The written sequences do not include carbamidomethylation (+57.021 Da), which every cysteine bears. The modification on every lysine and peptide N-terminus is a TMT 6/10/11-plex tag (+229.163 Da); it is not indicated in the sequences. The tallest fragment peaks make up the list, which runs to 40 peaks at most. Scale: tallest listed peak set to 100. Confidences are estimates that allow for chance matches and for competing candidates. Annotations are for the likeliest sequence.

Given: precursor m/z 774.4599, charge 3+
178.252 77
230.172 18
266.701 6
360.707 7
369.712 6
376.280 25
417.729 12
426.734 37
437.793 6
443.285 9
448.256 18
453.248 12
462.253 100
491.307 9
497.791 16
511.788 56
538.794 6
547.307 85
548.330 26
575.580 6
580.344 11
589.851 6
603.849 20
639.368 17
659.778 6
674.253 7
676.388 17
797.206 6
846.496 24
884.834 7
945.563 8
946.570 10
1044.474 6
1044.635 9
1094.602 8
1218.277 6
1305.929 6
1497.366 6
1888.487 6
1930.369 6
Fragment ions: 376.28 [y1] | 491.31 [y2] | 548.33 [y3] | 676.39 [y4] | 846.50 [y6] | 945.56 [y7] | 1044.64 [y8] | 443.29 [b3] | 580.34 [b4] | 369.71 [b6^2] | 426.73 [b7^2] | 462.25 [b8^2] | 511.79 [b9^2] | 547.31 [b10^2] | 603.85 [b11^2] | 639.37 [b12^2] | 360.71 [b6-H2O^2] | 417.73 [b7-H2O^2] | 453.25 [b8-H2O^2] | 538.79 [b10-NH3^2] | 230.17 [whole tag] | 946.57 [y7 M+1]
Best match: AAAHGTNAVAIAVVAVQGDK [0.99]
Mods: only the fixed ones
Molecular formula: C96[13C]8H175N27[15N]2O30
Mass error: +13.3 ppm
Backbone bonds with an ion: 15 of 19
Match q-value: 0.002
Neutral mass: 2320.358 Da
Order not fixed by the main ion series: A1-A3, G5-T6, A15-V16

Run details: Species: Desulfitobacterium hafniense DCB-2. Conditions of this sample: strain: DCB-2; material: cells; extract: OFF-Gel peptide fraction; fraction: 09. enzyme=trypsin. Which instrument and fragmentation? Orbitrap Fusion Lumos and HCD.